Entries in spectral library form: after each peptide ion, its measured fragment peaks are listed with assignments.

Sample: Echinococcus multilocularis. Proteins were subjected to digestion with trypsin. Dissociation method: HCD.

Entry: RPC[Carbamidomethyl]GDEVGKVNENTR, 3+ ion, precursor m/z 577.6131
129.102   999
129.477   31
151.085   33
157.108   71 (y1-H2O)
158.092   39 (y1-NH3)
175.119   110 (y1)
186.124   524 (int(GK))
216.024   340
240.136   30
244.165   37
254.160   81 (b2)
302.637   123
308.597   34
390.209   138 (y3)
397.731   33
414.190   39 (b3)
430.731   125 (y7²⁺)
448.814   33
457.313   29
459.243   97 (y8²⁺)
505.291   37
519.253   175 (y4)
535.765   42
540.763   75 (b10-H2O²⁺)
541.265   105
549.771   135 (b10²⁺)
558.268   38
564.293   59 (y10-H2O²⁺)
566.264   35
571.611   83 (prec-H2O³⁺)
571.935   143 (prec-NH3³⁺)
586.240   446 (b5)
616.266   61 (y5-NH3)
633.294   888 (y5)
687.285   109 (a6)
715.281   789 (b6)
732.363   773 (y6)
786.349   113
788.365   42
814.350   290 (b7)
843.392   94
860.453   83 (y7)
871.374   483 (b8)
888.398   124
895.638   36
900.456   62 (y8-NH3)
917.474   397 (y8)
991.917   36
999.469   126 (b9)
1082.208   35
1552.044   36
Probability correct: 0.99

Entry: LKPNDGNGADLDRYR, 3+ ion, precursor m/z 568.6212
120.081   24
129.102   999
130.087   30
136.076   108 (immonium Y)
147.076   21
147.113   42
157.133   28
158.092   19 (y1-NH3)
167.081   24
175.119   112 (y1)
184.108   31 (int(PN-CO))
185.129   20
185.165   50
197.165   20
207.113   23
209.091   38
212.103   62 (int(PN))
216.425   28
216.433   28
226.119   28
231.124   21
242.186   42 (b2)
243.145   21
247.645   32 (y3²⁺)
302.655   23
327.129   37 (int(PND))
338.181   42 (y2)
361.701   79 (y5²⁺)
366.142   30
372.192   22
400.193   32
482.553   29
483.239   29 (y8²⁺)
488.227   51 (y13³⁺)
494.284   81 (y3)
516.290   33
530.925   27 (y14³⁺)
551.303   25
559.776   18 (y10-H2O²⁺)
592.285   25 (y4-NH3)
626.290   73 (y11²⁺)
664.379   30
674.798   46 (y12-NH3²⁺)
683.311   154 (y12²⁺)
685.380   45
688.794   22
689.317   18
704.383   26 (y5-H2O)
705.375   27 (y5-NH3)
722.393   54 (y5)
722.833   38 (y13-H2O²⁺)
723.322   73 (y13-NH3²⁺)
731.837   551 (y13²⁺)
741.282   41
749.363   19
763.449   51
764.426   60
820.404   34
837.386   28
892.487   77
904.456   18
924.404   67
948.445   20 (y8-NH3)
969.389   22
Probability correct: 0.99